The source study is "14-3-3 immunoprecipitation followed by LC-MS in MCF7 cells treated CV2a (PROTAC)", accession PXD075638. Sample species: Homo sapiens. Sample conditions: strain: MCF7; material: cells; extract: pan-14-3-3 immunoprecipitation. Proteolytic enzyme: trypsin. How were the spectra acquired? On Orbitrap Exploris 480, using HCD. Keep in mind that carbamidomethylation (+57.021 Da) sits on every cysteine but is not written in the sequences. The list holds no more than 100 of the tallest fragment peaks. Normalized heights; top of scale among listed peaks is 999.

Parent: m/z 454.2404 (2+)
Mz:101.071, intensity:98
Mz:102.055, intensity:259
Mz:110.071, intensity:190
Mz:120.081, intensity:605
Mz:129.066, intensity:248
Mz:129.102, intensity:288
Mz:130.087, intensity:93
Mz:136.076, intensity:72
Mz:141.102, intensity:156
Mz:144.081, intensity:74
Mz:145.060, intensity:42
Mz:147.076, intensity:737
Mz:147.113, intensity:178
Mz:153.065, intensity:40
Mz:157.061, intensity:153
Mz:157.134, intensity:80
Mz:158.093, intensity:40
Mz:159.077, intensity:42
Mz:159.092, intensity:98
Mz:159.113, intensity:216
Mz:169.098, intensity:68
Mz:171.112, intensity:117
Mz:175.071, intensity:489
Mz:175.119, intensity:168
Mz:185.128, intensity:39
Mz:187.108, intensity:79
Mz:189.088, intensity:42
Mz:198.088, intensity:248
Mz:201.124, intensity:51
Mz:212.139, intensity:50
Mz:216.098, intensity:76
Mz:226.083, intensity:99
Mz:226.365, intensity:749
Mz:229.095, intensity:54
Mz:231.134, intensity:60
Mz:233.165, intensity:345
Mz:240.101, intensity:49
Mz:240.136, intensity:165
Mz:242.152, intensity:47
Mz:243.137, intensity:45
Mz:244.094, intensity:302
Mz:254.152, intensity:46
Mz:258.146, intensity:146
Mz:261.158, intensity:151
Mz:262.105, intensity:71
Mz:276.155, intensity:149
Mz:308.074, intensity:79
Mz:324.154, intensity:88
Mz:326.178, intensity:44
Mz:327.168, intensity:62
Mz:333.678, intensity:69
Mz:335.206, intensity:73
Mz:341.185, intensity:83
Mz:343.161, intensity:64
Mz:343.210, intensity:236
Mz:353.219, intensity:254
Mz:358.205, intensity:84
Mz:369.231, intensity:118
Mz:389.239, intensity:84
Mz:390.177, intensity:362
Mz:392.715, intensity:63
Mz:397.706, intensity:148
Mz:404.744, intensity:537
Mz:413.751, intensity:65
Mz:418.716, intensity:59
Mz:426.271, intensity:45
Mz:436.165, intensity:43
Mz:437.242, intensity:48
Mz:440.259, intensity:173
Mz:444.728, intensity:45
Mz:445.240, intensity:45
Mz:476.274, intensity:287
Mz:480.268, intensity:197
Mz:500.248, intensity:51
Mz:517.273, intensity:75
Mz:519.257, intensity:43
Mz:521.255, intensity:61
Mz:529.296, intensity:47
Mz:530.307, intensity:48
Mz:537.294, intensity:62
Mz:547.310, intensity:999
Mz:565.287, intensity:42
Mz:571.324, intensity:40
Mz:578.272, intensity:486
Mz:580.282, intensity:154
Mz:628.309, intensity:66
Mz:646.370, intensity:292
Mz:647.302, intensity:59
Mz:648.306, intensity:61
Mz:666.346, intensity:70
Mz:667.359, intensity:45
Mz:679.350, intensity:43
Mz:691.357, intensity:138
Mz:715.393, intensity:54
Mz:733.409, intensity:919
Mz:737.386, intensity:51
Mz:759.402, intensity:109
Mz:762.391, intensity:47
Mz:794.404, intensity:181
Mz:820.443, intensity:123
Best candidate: SSSVASLEK, probability 99%
Chemical formula: C37H66N10O16
Theoretical neutral mass: 906.4658 Da
Precursor mass error: +0.5 ppm
Bond coverage: 8 of 8
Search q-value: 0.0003
Precursor neutral mass: 906.466 Da
Order not fixed by the main ion series: none
Peak identities:
ion	m/z
y(1)	147.113
y(2)	276.155
y(3)	389.239
y(4)	476.274
y(5)	547.310
y(6)	646.370
y(7)	733.409
y(8)	820.443
b(2)	175.071
b(3)	262.105
y(1)-H2O	129.102
y(1)-NH3	130.087
y(2)-H2O	258.146
y(5)-H2O	529.296
y(7)-H2O	715.393
y(7)-H2O++	358.205
b(2)-H2O	157.061
b(3)-H2O	244.094
b(4)-H2O	343.161
a(2)	147.076
prec-H2O++	445.240
E immonium	102.055